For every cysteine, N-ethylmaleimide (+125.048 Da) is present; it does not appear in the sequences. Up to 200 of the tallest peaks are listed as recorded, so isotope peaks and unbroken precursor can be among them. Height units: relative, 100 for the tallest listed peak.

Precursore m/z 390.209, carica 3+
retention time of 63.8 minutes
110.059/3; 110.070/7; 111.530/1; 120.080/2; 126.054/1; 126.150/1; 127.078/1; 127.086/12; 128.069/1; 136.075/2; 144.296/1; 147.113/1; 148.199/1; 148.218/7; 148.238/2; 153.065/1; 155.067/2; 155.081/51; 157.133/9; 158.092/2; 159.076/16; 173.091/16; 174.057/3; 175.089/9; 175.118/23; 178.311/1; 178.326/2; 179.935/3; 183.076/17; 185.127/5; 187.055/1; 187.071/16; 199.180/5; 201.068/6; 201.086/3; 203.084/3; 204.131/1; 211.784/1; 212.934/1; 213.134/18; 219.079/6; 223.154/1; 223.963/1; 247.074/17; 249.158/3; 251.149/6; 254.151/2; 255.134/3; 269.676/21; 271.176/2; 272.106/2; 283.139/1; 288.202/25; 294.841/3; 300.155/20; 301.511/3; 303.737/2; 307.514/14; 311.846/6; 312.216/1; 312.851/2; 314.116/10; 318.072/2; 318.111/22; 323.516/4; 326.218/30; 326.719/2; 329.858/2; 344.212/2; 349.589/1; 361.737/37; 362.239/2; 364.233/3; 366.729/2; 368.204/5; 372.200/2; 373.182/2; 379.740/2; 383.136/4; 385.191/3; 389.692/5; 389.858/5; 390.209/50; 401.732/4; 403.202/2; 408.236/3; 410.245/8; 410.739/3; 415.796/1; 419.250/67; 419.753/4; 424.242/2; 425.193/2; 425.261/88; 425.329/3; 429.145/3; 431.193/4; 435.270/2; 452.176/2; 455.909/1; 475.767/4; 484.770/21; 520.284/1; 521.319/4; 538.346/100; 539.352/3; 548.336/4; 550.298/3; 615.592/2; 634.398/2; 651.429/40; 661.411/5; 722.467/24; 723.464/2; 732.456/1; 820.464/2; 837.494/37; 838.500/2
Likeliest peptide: EAMDALLHLR (prob. 0.99)
Elemental formula: C50H85N15O15S
Monoisotopic mass: 1167.6070 Da
Share of listed intensity explained: 78%
Bond coverage: 9 of 9
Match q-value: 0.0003
Measured neutral mass: 1167.605 Da
Order not fixed by the main ion series: none
Explained peaks:
m/z 175.12: y1
m/z 288.20: y2
m/z 425.26: y3
m/z 213.13: y3++
m/z 538.35: y4
m/z 269.68: y4++
m/z 651.43: y5
m/z 326.22: y5++
m/z 722.47: y6
m/z 361.74: y6++
m/z 837.49: y7
m/z 419.25: y7++
m/z 484.77: y8++
m/z 323.52: y8+++
m/z 520.28: y9++
m/z 201.09: b2
m/z 158.09: y1-NH3
m/z 271.18: y2-NH3
m/z 408.24: y3-NH3
m/z 521.32: y4-NH3
m/z 634.40: y5-NH3
m/z 820.46: y7-NH3
m/z 410.25: y7-H2O++
m/z 410.74: y7-NH3++
m/z 475.77: y8-H2O++
m/z 183.08: b2-H2O
m/z 314.12: b3-H2O
m/z 429.15: b4-H2O
m/z 173.09: a2
m/z 390.21: prec+++
m/z 157.13: internal AL-CO
m/z 159.08: internal DA-CO
m/z 175.09: internal AM-CO
m/z 185.13: internal AL
m/z 187.07: internal DA
m/z 203.08: internal AM
m/z 219.08: internal MD-CO
m/z 223.15: internal LH-CO
m/z 247.07: internal MD
m/z 251.15: internal LH
m/z 300.16: internal DAL
m/z 318.11: internal AMD
m/z 364.23: internal LLH
m/z 431.19: internal MDAL
m/z 435.27: internal ALLH
m/z 110.07: Imm-H
m/z 326.72: y5++ 13C
m/z 362.24: y6++ 13C
m/z 419.75: y7++ 13C
m/z 539.35: y4 13C
m/z 723.46: y6 13C
m/z 838.50: y7 13C

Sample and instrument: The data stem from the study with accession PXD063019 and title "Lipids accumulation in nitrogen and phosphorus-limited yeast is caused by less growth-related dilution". Species in the dataset: Yarrowia lipolytica and Rhodotorula toruloides. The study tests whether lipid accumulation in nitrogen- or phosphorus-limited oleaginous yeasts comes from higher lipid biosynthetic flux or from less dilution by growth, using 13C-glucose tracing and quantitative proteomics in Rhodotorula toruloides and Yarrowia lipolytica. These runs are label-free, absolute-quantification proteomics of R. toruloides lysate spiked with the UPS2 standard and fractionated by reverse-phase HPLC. Proteins were proteolysed with trypsin. Fragmentation by HCD.